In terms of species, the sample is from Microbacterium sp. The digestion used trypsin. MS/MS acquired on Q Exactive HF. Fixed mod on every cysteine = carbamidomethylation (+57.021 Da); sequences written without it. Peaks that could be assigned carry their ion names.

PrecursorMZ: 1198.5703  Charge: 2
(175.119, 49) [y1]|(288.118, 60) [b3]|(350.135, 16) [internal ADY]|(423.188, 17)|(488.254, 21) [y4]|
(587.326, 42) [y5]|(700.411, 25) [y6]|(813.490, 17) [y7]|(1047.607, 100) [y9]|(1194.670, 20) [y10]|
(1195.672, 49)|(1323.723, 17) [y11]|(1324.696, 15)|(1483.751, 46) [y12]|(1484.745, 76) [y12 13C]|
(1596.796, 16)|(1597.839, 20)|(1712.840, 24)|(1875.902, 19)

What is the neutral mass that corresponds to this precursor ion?
Neutral mass = 2 × (m/z − 1.00728) = 2395.126 Da.

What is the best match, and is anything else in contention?
TADYAYDICEFPHLIVNQAR [firm, 99%]

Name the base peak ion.
m/z 1047.607 represents y9, namely the last 9 residues (PHLIVNQAR), charge 1+.